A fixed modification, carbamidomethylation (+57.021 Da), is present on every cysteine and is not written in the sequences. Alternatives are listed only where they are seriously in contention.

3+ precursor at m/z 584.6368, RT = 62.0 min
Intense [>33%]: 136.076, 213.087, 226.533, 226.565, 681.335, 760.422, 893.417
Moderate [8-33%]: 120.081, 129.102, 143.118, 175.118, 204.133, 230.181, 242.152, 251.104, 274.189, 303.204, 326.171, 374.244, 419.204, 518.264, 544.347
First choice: RFDVYPDVSEGIAVGK (secure, 99%)
Modified residues: none
Calculated mass: 1750.8890 Da
Bond coverage: 8 of 15
Source protein: CN hydrolase domain-containing protein (FOMPIDRAFT_1119459, S8FU94)
Location: 295-310
Order not shown by the fragments: R1-D3, V4-Y5, P6-D7, S9-E10, G11-I12, G15-K16
Annotation: 120.081 imm F; 129.102 y1-H2O+; 136.076 imm Y; 204.133 y2+; 213.087 PD internal; 242.152 GIA internal; 303.204 y3+; 374.244 y4+; 419.204 b3+; 544.347 y6+; 681.335 b5+; 760.422 y8+; 893.417 b7+

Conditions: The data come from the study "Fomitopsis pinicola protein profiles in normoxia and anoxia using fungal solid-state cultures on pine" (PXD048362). The material is from Fomitopsis pinicola. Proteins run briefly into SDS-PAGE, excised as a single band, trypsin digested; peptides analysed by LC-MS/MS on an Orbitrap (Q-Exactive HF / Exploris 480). The enzyme used for digestion was trypsin. The data come from Orbitrap Exploris 480.